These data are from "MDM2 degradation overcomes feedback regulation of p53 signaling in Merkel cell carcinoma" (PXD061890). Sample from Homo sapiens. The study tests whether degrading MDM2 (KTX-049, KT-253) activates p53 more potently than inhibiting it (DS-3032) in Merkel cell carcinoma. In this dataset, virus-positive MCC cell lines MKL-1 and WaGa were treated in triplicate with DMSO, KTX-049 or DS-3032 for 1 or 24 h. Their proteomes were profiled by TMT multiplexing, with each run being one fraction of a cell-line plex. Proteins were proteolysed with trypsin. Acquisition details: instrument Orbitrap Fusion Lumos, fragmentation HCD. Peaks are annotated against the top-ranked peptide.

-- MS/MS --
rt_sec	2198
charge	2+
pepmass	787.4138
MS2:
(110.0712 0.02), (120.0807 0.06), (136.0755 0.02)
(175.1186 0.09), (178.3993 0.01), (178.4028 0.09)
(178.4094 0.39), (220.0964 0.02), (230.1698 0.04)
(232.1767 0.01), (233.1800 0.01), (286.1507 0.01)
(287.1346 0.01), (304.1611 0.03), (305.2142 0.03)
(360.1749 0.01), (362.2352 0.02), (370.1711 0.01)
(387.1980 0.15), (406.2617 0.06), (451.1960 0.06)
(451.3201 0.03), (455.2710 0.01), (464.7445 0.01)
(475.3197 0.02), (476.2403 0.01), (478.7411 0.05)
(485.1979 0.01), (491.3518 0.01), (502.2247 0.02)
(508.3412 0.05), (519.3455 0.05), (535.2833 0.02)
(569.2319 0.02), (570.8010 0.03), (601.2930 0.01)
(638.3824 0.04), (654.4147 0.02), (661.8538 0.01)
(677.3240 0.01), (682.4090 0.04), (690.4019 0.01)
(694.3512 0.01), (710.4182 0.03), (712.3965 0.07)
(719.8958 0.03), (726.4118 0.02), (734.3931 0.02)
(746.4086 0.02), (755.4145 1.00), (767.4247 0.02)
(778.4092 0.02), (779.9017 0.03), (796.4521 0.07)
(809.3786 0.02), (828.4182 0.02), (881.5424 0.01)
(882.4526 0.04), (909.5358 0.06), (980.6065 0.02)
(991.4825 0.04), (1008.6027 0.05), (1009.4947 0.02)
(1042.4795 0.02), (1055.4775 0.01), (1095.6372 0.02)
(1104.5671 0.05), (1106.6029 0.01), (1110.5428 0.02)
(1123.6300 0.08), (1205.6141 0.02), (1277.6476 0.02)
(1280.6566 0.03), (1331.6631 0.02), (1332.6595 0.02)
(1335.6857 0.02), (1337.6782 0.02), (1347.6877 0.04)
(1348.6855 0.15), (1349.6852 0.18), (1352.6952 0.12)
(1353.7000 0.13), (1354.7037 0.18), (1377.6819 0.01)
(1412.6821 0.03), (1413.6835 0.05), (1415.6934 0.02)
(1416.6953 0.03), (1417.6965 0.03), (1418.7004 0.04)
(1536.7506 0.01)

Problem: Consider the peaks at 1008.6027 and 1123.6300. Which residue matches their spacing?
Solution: With a residue mass of 115.0269, aspartate (D) matches the gap of 115.0273.

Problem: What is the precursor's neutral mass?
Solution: 1572.813 Da = 2 × (m/z − 1.00728).

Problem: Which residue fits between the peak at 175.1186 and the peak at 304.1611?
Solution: Between the peaks lies a gap of 129.0425, matching glutamate (E), for which the residue mass is 129.0426.

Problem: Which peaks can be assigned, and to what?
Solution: 175.1186 [y1 +R] | 304.1611 [y2 +E] | 451.1960 [y3 +M[+15.9949]] | 1055.4775 [y8] | 406.2617 [b1 +[+304.2071]-T] | 519.3455 [b2 +I] | 682.4090 [b3 +Y] | 796.4521 [b4 +N] | 909.5358 [b5 +L] | 1008.6027 [b6 +V] | 1123.6300 [b7 +D] | 286.1507 [y2-H2O] | 287.1346 [y2-NH3] | 387.1980 [y3-CH4SO] | 502.2247 [y4-CH4SO] | 601.2930 [y5-CH4SO] | 828.4182 [y7-CH4SO] | 991.4825 [y8-CH4SO] | 1104.5671 [y9-CH4SO] | 1106.6029 [b7-NH3] | 491.3518 [a2] | 654.4147 [a3] | 881.5424 [a5] | 980.6065 [a6] | 1095.6372 [a7] | 755.4145 [parent-CH4SO^2] | 778.4092 [parent-H2O^2] | 136.0755 [Imm-Y] | 305.2142 [whole tag]

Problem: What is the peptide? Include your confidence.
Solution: [+304.2071]-TIYNLVDM[+15.9949]ER (99%)

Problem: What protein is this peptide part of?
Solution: Integrator complex subunit 13 (INTS13, Q9NVM9), residues 497 to 506.

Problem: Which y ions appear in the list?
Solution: y1, y2, y3 and y8.